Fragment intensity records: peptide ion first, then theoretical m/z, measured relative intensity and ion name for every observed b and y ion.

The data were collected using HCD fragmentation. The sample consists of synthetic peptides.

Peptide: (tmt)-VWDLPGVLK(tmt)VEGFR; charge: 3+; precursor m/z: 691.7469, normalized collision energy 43
[630.3448,999] "b3"
[329.2386,500] "b1"
[665.9059,400] "y10²⁺"
[379.2088,390] "y3"
[175.1190,310] "y1"
[743.4290,240] "b4"
[722.4479,230] "y11²⁺"
[1330.8044,160] "y10"
[515.3179,100] "b2"
[607.3198,80] "y5"
[897.5032,80] "b6"
[873.0010,70] "y13²⁺"
[508.2514,60] "y4"
[539.3345,50] "y7²⁺"
[733.9604,50] "b9²⁺"
[482.7925,40] "y6²⁺"
[779.9614,40] "y12²⁺"
[964.5778,40] "y6"
[1077.6617,40] "y7"
[1233.7517,40] "y9"
[588.8687,30] "y8²⁺"
[996.5716,30] "b7"
[322.1874,20] "y2"
[617.3795,20] "y9²⁺"
[783.4946,20] "b10²⁺"
[848.0159,20] "b11²⁺"
[1443.8885,20] "y11"
[840.4817,10] "b5"
[876.5267,10] "b12²⁺"
[950.0609,10] "b13²⁺"
[1109.6556,10] "b8"
[1558.9154,10] "y12"

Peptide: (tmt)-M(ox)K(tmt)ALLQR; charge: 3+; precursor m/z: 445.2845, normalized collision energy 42
[175.1190,999] "y1"
[479.3240,519] "y6²⁺"
[600.3828,240] "y5"
[416.2616,130] "y3"
[459.7960,110] "b4²⁺"
[529.3456,110] "y4"
[403.2539,100] "b3²⁺"
[303.1775,90] "y2"
[367.7354,90] "b2²⁺"
[516.3380,30] "b5²⁺"

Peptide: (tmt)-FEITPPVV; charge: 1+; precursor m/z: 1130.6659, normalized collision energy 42
[506.2812,999] "b2"
[377.2386,350] "b1"
[411.2602,130] "y4"
[619.3653,130] "b3"
[314.2074,110] "y3"
[217.1547,30] "y2"
[720.4130,30] "b4"

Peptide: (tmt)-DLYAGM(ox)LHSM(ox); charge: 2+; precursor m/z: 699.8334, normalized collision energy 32
[749.4031,999] "b5"
[896.4385,965] "b6"
[1009.5226,726] "b7"
[390.1442,545] "y3"
[573.7944,511] "b8²⁺"
[621.3445,488] "b3"
[617.3104,386] "b9²⁺"
[692.3817,386] "b4"
[345.1971,352] "b1"
[253.0853,329] "y2"
[458.2812,284] "b2"
[503.2282,102] "y4"
[166.0532,68] "y1"
[707.2851,34] "y6"
[1146.5815,34] "b8"
[778.3222,23] "y7"
[941.3856,23] "y8"